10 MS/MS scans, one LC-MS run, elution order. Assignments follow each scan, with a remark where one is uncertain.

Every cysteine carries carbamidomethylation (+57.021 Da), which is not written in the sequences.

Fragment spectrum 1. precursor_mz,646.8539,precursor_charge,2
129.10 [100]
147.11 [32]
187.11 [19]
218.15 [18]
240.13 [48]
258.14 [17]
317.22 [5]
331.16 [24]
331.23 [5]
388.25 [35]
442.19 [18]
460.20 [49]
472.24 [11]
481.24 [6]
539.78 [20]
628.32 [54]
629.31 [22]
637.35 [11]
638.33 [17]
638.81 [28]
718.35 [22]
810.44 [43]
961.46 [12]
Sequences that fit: {"FREGIDKDLAK via the M+1 peak": "90%"}
Elemental formula: C57H94N16O18
Matched intensity: 31%
Bond coverage: 4 of 10
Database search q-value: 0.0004
Source protein: Nucleotide-binding protein PP_1352 (PP_1352, P59560)
Observed mass: 1291.693 Da (M+1 peak)
Residues whose order the peaks leave open: F1-D6, K7-D8
Fragment annotation: 147.11 (y1); 218.15 (y2); 331.23 (y3); 718.35 (b6); 481.24 (b8^2); 129.10 (y1-H2O); 637.35 (precursor-H2O^2)

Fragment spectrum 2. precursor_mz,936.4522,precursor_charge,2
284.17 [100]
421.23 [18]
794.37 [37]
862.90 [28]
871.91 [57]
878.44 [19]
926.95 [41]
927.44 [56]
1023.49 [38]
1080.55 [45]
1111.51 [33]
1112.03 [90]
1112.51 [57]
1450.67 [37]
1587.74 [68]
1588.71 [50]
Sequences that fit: {"DLFRPAHADYTYHHK via the M+1 peak": "90%"}
Elemental formula: C86H119N25O23
Matched intensity: 57%
Bond coverage: 5 of 14
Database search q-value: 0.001
Source protein: Chorismate synthase (aroC, Q88LU7)
Observed mass: 1870.890 Da (M+1 peak)
Residues whose order the peaks leave open: L2-D9, Y10-Y12
Fragment annotation: 284.17 (y2); 421.23 (y3); 878.44 (y14^2); 1023.49 (b9); 1450.67 (b12); 1587.74 (b13); 794.37 (b13^2); 862.90 (b14^2); 926.95 (precursor-H2O^2); 927.44 (precursor-NH3^2)

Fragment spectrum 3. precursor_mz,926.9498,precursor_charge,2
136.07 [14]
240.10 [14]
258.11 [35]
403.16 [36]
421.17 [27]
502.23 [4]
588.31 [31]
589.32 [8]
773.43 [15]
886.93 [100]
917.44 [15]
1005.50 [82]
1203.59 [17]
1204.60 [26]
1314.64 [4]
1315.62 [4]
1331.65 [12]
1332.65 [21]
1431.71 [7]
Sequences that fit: {"EQYVQSEVDGKPTGWK via the M+2 peak": "85%"}
Elemental formula: C82H123N21O28
Matched intensity: 54%
Bond coverage: 6 of 15
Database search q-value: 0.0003
Source protein: DNA topoisomerase 1 (topA, Q88KZ9)
Observed mass: 1851.885 Da (M+2 peak)
Residues whose order the peaks leave open: E1-Q2, S6-D9, G10-K11, P12-K16
Fragment annotation: 588.31 (y5); 773.43 (y7); 1203.59 (y11); 1331.65 (y12); 258.11 (b2); 421.17 (b3); 240.10 (b2-H2O); 403.16 (b3-H2O); 502.23 (b4-H2O); 136.07 (imm. Y); 1204.60 (y11+i); 1332.65 (y12+i)

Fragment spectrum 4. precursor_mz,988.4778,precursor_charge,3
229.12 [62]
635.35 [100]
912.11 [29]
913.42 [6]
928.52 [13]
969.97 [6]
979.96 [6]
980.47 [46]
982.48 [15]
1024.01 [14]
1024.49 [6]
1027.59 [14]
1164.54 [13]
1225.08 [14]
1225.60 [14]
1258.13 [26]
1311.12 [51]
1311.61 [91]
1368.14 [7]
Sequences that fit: {"DLLGDSSEVSLSHKNCDKVQDPYSLR via the M+1 peak": "60%"}
Observed mass: 2962.412 Da (M+1 peak)
Fragment annotation: 635.35 (y5); 1024.01 (y17^2); 1225.08 (y21^2); 1311.12 (y23^2); 912.11 (y24^3); 229.12 (b2); 1164.54 (b21^2); 982.48 (precursor-NH3^3)

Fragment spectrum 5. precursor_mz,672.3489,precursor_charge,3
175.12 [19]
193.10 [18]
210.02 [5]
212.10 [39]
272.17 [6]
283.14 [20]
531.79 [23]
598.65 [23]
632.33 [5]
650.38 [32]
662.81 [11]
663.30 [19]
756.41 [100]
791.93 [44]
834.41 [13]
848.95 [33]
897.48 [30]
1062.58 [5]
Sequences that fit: {"GYPNAPDANTVERLEVIR via the M+1 peak": "75%", "GYPNAPDANTVERLEVLR via the M+1 peak": "10%"}
Observed mass: 2014.025 Da (M+1 peak)
Fragment annotation, taking the likeliest candidate: 175.12 (y1); 650.38 (y11^2); 756.41 (y13^2); 791.93 (y14^2); 848.95 (y15^2); 897.48 (y16^2); 598.65 (y16^3); 193.10 (a2); 212.10 (internal-PN); 283.14 (internal-PNA)

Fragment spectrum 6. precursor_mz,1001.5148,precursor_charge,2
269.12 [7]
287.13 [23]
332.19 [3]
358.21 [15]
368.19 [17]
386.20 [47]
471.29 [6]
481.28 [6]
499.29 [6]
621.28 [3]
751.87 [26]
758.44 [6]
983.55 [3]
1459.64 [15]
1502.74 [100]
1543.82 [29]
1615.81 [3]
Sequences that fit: {"GGTAVIPGLATKWDVSEDGK via the M+1 peak": "30%", "GGTAVIPGLATKWEVSDDGK via the M+1 peak": "25%"}
Observed mass: 2001.015 Da (M+1 peak)
Fragment annotation, taking the likeliest candidate: 1502.74 (y14); 751.87 (y14^2); 1615.81 (y15); 287.13 (b4); 386.20 (b5); 499.29 (b6); 269.12 (b4-H2O); 368.19 (b5-H2O); 481.28 (b6-H2O); 358.21 (a5); 471.29 (a6)

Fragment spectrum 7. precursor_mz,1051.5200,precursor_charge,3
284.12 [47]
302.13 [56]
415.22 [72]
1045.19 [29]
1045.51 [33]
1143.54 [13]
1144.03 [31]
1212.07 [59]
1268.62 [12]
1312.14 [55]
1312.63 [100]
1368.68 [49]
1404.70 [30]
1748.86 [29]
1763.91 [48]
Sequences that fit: {"DSVIISLHCHNDRGTGIAATELGLMAGADR via the M+2 peak": "30%", "DSVLISLHCHNDRGTGIAATELGLMAGADR via the M+2 peak": "30%"}
Observed mass: 3151.538 Da (M+2 peak)
Fragment annotation, taking the likeliest candidate: 1143.54 (y22^2); 1212.07 (y23^2); 1268.62 (y24^2); 1312.14 (y25^2); 1368.68 (y26^2); 302.13 (b3); 415.22 (b4); 284.12 (b3-H2O); 1045.19 (precursor-NH3^3)

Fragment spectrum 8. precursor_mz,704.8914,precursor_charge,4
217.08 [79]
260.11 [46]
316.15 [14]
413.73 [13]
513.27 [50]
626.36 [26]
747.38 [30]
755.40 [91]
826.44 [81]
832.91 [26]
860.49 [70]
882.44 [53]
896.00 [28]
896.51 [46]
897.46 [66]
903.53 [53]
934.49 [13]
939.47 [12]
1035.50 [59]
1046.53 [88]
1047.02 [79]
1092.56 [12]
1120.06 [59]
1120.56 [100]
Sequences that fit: {"RDQIIEAAQAGVNGYVVKPFTAQVLK via the M+1 peak": "90%"}
Elemental formula: C127H207N35O37
Matched intensity: 44%
Bond coverage: 8 of 25
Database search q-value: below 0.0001
Source protein: Response regulator for chemotactic signal transduction (cheY, Q88EW2)
Observed mass: 2815.536 Da (M+1 peak)
Residues whose order the peaks leave open: R1-I4, G11-K18, P19-K26
Fragment annotation: 903.53 (y8); 860.49 (y16^2); 896.00 (y17^2); 513.27 (b4); 626.36 (b5); 755.40 (b6); 826.44 (b7); 413.73 (b7^2); 897.46 (b8); 896.51 (y17^2+i)

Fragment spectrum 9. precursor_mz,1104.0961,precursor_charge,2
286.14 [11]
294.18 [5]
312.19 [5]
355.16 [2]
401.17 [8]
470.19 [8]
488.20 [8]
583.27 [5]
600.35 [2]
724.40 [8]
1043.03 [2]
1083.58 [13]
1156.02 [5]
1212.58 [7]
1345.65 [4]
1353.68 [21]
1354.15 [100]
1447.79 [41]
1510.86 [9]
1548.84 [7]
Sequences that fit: {"AQPLTFTPPAVPESGLPWGLK via the M+1 peak": "60%"}
Observed mass: 2206.178 Da (M+1 peak)
Fragment annotation: 600.35 (y5); 1083.58 (y10); 1447.79 (y14); 724.40 (y14^2); 1548.84 (y15); 294.18 (internal-PLT-H2O); 312.19 (internal-PLT)

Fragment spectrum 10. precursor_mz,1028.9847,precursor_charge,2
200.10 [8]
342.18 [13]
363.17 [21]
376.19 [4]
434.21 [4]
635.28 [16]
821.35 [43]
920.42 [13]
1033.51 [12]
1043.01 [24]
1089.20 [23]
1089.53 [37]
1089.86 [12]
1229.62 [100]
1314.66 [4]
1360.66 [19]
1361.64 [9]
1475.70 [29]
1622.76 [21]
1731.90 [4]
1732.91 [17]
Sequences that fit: {"YAQAFDMPVLVWGSDNSR via the M+1 peak": "99%"}
Elemental formula: C92H134N24O28S
Matched intensity: 67%
Bond coverage: 10 of 17
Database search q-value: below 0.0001
Source protein: D-isomer specific 2-hydroxyacid dehydrogenase family protein (PP_2533, Q88JW4)
Observed mass: 2055.955 Da (M+1 peak)
Residues whose order the peaks leave open: Y1-Q3, P8-V9, G13-D15, N16-R18
Fragment annotation: 376.19 (y3); 635.28 (y6); 821.35 (y7); 920.42 (y8); 1033.51 (y9); 1229.62 (y11); 1360.66 (y12); 1475.70 (y13); 1622.76 (y14); 363.17 (b3); 434.21 (b4); 200.10 (internal-AQ)

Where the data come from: Source species: Pseudomonas putida KT2440. The sample: strain: PaW85 (KT2440 isogenic); material: whole cells; genotype: rluA deletion; medium: M9 glucose + casamino acids; time: mid-log phase. The protein sample was treated with trypsin for digestion. The instrument in this experiment was LTQ Orbitrap XL.